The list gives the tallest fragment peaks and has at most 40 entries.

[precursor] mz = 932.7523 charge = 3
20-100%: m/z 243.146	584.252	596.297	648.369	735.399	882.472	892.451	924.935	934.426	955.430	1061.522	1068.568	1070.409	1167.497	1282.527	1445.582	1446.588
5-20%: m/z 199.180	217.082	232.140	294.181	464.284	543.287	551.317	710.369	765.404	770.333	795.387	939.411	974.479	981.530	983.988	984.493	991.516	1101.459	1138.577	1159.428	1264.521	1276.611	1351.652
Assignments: 243.15: b2, 294.18: y2, 464.28: y4, 551.32: y5, 584.25: y10^2, 710.37: b7, 795.39: y7, 955.43: y8, 1167.50: y10, 1264.52: y11-H2O, 1282.53: y11, 1351.65: b13, 1445.58: y12, 1446.59: y12 isotope
Likeliest peptide: [+43.0058]-AKPEGALQNNDGLYDPDC[+57.0215]DESGLFK
Confidence: good, 90%
Molecular formula: C118H178N32O45S
Calculated monoisotopic mass: 2795.2345 Da
Matched intensity: 43%
Organism: Homo sapiens
Measured neutral mass: 2795.235 Da
Order not fixed by the main ion series: A1-K2, P3-L7, Q8-L13, P16-D17, D19-E20, G22-L23, F24-K25

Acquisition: Species of origin: Homo sapiens. Sample details: strain: LoVo. Proteolytic enzyme: trypsin. Tandem mass spectra were obtained by HCD.